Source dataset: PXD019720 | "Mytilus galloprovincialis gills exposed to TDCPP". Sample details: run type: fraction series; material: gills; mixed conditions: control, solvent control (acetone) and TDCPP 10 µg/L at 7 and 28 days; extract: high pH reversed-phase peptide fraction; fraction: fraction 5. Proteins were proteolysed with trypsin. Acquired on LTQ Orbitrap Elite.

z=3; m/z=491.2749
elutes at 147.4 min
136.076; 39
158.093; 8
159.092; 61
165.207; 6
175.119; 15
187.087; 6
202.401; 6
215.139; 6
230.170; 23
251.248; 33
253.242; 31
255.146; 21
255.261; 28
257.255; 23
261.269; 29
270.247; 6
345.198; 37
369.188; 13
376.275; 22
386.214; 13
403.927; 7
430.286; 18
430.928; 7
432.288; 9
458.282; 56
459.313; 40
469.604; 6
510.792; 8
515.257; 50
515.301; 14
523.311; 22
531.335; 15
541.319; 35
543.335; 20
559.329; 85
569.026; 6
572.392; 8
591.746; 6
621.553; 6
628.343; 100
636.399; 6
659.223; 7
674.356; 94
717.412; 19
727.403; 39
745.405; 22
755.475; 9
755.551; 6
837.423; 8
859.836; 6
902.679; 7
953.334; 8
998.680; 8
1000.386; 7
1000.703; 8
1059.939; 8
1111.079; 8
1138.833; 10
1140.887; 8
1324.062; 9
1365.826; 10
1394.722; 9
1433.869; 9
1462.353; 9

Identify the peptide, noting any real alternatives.
  [+229.1629]-DITWVIENPR - 99%

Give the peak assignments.
175.119	y1
386.214	y3
515.257	y4
628.343	y5
727.403	y6
345.198	b1
458.282	b2
559.329	b3
745.405	b4
158.093	y1-NH3
255.146	y2-NH3
369.188	y3-NH3
541.319	b3-H2O
430.286	a2
531.335	a3
717.412	a4
215.139	int. IT
159.092	Imm-W
230.170	whole tag

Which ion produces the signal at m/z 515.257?
The peak at m/z 515.257 is assigned to y4, which represents the last 4 residues (ENPR), charge 1+.

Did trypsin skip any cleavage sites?
Zero.